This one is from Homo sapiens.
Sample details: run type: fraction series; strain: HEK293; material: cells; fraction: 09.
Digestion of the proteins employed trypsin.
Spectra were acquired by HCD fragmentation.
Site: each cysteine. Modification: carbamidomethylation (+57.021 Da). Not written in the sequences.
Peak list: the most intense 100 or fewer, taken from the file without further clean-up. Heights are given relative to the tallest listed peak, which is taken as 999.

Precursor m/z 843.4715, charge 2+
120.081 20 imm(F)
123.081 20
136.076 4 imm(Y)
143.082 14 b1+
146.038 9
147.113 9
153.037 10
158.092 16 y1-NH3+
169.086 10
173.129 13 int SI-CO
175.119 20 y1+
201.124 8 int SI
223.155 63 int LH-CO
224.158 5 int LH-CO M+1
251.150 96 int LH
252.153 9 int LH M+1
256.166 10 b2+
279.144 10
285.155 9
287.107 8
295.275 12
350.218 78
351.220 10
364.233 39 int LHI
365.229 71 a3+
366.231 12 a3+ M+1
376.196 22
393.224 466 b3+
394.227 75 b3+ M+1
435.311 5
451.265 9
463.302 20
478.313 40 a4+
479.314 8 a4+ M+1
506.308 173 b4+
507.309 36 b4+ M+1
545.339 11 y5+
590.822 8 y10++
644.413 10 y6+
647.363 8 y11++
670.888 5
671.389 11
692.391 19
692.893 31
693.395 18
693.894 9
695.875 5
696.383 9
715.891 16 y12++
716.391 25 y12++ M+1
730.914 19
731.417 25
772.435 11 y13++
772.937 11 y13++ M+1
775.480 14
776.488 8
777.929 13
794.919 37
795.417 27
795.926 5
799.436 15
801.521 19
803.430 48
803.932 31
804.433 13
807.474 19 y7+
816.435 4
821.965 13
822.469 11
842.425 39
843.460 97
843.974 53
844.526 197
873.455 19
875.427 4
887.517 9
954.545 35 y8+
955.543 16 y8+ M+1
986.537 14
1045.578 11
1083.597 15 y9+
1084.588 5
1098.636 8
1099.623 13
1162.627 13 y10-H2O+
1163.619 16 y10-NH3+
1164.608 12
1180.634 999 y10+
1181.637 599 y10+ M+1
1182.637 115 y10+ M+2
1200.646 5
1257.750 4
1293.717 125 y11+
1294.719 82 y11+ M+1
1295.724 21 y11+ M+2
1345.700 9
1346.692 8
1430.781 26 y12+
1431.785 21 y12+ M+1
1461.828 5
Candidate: [Carbamyl]-VLHIPEFYVGSILR (99%)
Calculated monoisotopic mass: 1684.9301 Da
Precursor mass error: -1.0 ppm
Intensity explained: 75%
Species: Homo sapiens